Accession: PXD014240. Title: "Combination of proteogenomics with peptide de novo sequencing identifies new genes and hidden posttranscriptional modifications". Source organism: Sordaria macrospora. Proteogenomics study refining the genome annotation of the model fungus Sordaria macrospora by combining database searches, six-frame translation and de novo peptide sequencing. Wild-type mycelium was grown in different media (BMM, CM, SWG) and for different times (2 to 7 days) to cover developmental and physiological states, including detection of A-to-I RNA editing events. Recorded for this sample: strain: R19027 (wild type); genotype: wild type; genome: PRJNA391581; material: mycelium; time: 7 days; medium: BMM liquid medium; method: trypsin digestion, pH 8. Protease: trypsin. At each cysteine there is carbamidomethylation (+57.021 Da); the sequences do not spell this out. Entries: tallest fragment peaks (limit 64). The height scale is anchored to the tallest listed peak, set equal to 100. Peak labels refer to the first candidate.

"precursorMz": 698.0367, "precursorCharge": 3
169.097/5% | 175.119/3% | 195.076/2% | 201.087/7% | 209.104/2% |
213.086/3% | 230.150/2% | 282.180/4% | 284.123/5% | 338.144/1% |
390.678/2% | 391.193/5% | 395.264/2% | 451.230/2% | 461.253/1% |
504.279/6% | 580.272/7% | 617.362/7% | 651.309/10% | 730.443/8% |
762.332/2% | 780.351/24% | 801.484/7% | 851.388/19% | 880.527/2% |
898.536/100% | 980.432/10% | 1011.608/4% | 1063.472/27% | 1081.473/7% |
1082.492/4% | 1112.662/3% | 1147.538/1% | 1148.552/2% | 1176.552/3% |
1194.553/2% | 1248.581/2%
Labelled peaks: 175.119 y1+ +R | 391.193 y3+ +SE | 504.279 y4+ +L | 617.362 y5+ +L | 730.443 y6+ +L | 801.484 y7+ +A | 898.536 y8+ +P | 1011.608 y9+ +L | 1112.662 y10+ +T | 209.104 b2+ +HA | 338.144 b3+ +E | 451.230 b4+ +L | 580.272 b5+ +E | 651.309 b6+ +A | 780.351 b7+ +E | 390.678 b7++ | 851.388 b8+ +A | 980.432 b9+ +E | 1081.473 b10+ +T | 1194.553 b11+ +L | 880.527 y8-H2O+ | 762.332 b7-H2O+ | 1063.472 b10-H2O+ | 1176.552 b11-H2O+ | 169.097 int. PA | 201.087 int. AE | 282.180 int. LPA | 395.264 int. LPAL
Interpretation: HAELEAEAETLPALLLSER
Assignment confidence: 99%
Mods: none; Monoisotopic mass: 2091.0848 Da; Backbone bonds with an ion: 16 of 18; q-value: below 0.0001; Protein match: Sulfate adenylyltransferase (MET3, A0A8S8ZFK8); Residues: 21-39; Organism: Sordaria macrospora; Neutral mass: 2091.088 Da; Order not fixed by the main ion series: H1-A2, S17-E18